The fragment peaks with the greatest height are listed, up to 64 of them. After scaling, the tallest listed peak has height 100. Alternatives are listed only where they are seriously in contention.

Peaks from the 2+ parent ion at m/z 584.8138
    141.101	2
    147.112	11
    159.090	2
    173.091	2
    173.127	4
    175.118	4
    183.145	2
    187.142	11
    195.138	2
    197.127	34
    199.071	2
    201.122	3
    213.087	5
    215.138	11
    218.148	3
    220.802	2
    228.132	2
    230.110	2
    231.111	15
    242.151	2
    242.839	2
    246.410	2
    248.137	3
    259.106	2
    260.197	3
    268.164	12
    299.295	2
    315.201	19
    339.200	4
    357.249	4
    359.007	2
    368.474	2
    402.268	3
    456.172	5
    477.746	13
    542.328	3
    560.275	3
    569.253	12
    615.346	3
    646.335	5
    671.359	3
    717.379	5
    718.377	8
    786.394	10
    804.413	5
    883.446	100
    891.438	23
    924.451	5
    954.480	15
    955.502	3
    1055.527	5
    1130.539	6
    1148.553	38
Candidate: LTAPDENIPAK - very high
Mods: none; Molecular formula: C51H85N13O18; Error: -0.4 ppm; Share of listed intensity explained: 62%; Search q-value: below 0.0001; Order not shown by the fragments: N7-I8
Identified fragments:
- y8, 883.446
- b2-H2O, 197.127
- y3, 315.201
- y9, 954.480
- y9++, 477.746
- b3-H2O, 268.164
- internal-PDENI, 569.253
- a2, 187.142
- b2, 215.138
- y1, 147.112
- y7, 786.394
- internal-PDEN, 456.172
- internal-PD, 213.087
- y10, 1055.527
- y2-NH3, 201.122
- y6, 671.359
- y5, 542.328
- y2, 218.148
- internal-NI, 228.132
- internal-TA, 173.091

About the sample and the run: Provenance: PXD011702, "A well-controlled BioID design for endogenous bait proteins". Derived from Homo sapiens. The sample: strain: HCT116; material: cells; treatment: doxorubicin and biotin; dose: doxorubicin 1 µM; biotin 50 µM; time: 24 h; medium: McCoy's 5A with dialyzed FBS; extract: streptavidin enrichment of biotinylated proteins. Digestion enzyme: trypsin. Data were collected on Q Exactive. Note that fragments of known charge are reported as if singly charged.